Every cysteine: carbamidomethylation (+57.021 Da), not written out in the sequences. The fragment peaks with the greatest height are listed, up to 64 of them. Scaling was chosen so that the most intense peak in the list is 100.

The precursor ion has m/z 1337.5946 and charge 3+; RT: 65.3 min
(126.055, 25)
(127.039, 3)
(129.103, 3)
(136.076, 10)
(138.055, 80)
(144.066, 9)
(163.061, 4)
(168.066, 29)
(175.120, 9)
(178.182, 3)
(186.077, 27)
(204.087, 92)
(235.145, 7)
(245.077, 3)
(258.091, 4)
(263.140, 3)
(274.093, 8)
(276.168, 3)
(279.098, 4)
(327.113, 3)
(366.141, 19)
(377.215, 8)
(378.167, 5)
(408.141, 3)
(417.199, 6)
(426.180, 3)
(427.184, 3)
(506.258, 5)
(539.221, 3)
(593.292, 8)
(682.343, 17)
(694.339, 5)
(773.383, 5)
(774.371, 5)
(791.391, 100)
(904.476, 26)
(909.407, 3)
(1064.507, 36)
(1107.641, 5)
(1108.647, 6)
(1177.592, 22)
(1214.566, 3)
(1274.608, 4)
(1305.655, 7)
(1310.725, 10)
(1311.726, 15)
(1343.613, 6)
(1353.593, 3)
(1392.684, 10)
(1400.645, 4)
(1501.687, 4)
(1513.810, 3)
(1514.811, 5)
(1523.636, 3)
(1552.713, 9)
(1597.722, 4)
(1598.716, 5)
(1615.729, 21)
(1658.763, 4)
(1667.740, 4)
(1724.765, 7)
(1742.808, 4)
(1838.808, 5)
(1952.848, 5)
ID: VYDESIQLEHEGTNPCSVNNGDCSQLCLPTSETTR
Confidence: 99%
Not ruled out: none found
Modified residues: only the fixed ones; Elemental formula: C162H256N48O65S3; Calculated monoisotopic mass: 4009.7364 Da; Error: +6.4 ppm; Share of listed intensity explained: 48%; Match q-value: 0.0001; Observed mass: 4009.762 Da
Assigned peaks: 136.076 [immonium Y], 175.120 [y1], 235.145 [a2], 245.077 [int(DE)], 258.091 [int(PC)], 263.140 [b2], 276.168 [y2], 279.098 [int(YD)], 377.215 [y3], 378.167 [b3], 408.141 [int(YDE)], 506.258 [y4], 593.292 [y5], 694.339 [y6], 773.383 [y7-18], 774.371 [y7-17], 791.391 [y7], 904.476 [y8], 1064.507 [y9], 1177.592 [y10], 1214.566 [b10], 1305.655 [y11], 1343.613 [b11], 1392.684 [y12], 1400.645 [b12], 1501.687 [b13], 1523.636 [y27-17^2+], 1552.713 [y13], 1597.722 [b14-18], 1598.716 [b14-17], 1615.729 [b14], 1667.740 [y14], 1724.765 [y15], 1838.808 [y16], 1952.848 [y17]

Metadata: Experimental condition: organism: Mus musculus; material: brain; treatment: untreated; extract: MAX glycopeptide enrichment. Proteolysis: trypsin. Instrument used: Orbitrap Fusion Lumos. Fragmentation used: HCD.